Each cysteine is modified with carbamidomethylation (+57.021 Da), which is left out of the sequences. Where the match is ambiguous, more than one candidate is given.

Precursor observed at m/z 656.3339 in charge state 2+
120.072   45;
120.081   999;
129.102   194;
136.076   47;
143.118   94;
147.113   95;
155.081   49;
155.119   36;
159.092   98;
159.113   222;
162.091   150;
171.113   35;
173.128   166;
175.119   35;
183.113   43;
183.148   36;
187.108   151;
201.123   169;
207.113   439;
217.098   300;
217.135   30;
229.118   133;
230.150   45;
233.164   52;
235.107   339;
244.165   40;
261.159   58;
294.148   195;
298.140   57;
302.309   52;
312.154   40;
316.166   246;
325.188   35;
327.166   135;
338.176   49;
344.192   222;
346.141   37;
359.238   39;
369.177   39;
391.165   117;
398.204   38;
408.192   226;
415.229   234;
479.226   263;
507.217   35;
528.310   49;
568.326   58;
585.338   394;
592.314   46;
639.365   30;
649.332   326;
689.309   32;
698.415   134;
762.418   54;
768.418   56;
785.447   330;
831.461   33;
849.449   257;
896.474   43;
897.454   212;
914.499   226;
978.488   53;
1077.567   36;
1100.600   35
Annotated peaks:
120.081 → immonium F
207.113 → a2
585.338 → y6-CH4SO
235.107 → b2
785.447 → y8-CH4SO
649.332 → y6
217.098 → b2-H2O
479.226 → y4
849.449 → y8
316.166 → b3-H2O
415.229 → y4-CH4SO
408.192 → y3
914.499 → y9-CH4SO
344.192 → y3-CH4SO
159.113 → internal SV-CO
294.148 → y2
129.102 → y1-H2O
201.123 → internal SL
173.128 → internal SL-CO
187.108 → internal SV
698.415 → y7-CH4SO
229.118 → internal VE
391.165 → y3-NH3
147.113 → y1
143.118 → internal LG-CO
762.418 → y7
978.488 → y9
592.314 → y5
230.150 → y2-CH4SO
183.113 → internal SL-H2O
1077.567 → y10
1100.600 → y11-CH4SO
171.113 → internal LG
Match: FSVESLGLANM[Oxidation]K 99%
Mods: oxidation on M11 | Monoisotopic mass: 1310.6540 Da | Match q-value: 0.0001 | Source protein: Protein-glutamine gamma-glutamyltransferase 4 (Tgm4, Q8BZH1) | Position in protein: 608-619 | Taxon: Mus musculus | Measured neutral mass: 1310.653 Da | Residues the ladder does not order: F1-S2

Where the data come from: Sample origin: Mus musculus. Sample details: material: prostate; treatment: untreated; time: 8 weeks. Enzymatic digestion was performed using trypsin. MS/MS on Q Exactive, fragmentation by HCD.